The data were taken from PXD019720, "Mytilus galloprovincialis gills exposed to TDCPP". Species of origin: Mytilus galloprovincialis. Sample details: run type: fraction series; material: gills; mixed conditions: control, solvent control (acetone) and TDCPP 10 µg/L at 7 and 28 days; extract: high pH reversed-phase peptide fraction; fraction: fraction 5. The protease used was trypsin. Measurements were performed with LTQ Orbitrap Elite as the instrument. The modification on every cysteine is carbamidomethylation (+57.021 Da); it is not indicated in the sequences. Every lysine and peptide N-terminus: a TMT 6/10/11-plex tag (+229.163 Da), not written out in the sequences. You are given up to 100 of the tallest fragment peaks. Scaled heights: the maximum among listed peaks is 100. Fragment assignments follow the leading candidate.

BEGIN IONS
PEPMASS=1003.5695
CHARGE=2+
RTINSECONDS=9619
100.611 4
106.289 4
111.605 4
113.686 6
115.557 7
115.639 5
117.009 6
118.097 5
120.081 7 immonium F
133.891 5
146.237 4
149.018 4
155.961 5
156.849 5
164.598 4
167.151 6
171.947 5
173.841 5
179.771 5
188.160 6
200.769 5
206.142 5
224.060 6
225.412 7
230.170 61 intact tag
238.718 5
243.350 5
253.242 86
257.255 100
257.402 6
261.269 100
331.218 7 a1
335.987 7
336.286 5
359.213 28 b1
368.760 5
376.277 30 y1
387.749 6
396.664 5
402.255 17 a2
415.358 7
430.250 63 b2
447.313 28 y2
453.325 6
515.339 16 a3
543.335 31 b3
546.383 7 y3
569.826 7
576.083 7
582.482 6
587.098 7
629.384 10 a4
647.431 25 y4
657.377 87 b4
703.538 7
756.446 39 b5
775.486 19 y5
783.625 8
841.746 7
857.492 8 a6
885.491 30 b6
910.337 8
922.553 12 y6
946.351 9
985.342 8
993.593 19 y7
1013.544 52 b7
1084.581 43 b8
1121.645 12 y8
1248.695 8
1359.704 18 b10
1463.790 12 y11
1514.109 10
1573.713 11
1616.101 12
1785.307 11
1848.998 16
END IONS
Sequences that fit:
  EAINVEQAFQTVAK, 99%
PTMs: only the fixed ones
Calculated monoisotopic mass: 2005.1250 Da
Backbone bonds with an ion: 13 of 13
Protein match: Ras-related protein Rab-7A (MGAL_10B050354, A0A8B6GX49)
Protein positions: 158-171
Organism: Mytilus galloprovincialis
Residues the ladder does not order: none